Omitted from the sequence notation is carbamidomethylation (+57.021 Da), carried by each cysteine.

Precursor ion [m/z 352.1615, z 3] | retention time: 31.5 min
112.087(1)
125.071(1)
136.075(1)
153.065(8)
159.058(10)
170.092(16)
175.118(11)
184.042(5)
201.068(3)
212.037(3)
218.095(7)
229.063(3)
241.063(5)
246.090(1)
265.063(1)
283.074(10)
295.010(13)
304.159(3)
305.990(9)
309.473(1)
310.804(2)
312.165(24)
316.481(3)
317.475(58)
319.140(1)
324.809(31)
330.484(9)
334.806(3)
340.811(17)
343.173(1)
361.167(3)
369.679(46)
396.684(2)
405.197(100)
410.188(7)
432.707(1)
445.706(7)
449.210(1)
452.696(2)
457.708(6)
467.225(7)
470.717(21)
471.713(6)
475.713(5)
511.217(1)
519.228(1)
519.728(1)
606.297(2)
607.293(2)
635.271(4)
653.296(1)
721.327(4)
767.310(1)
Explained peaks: 405.197 y6++, 369.679 y5++, 312.165 y4++, 470.717 y7++, 175.118 y1, 218.095 a2, 467.225 y3, 721.327 y5-NH3, 304.159 y2, 361.167 y5-NH3++, 229.063 b2-NH3, 396.684 y6-NH3++, 606.297 y4-NH3, 112.087 imm. R-NH3, 343.173 ADR internal, 449.210 y3-H2O, 136.075 imm. Y, 246.090 b2
Putative peptide: NMADRYER, 0.99
Modifications: none | Intensity explained: 48% | Taxon: Homo sapiens

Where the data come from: The sample was sourced from Homo sapiens. The proteins had been digested by trypsin. These are HCD spectra.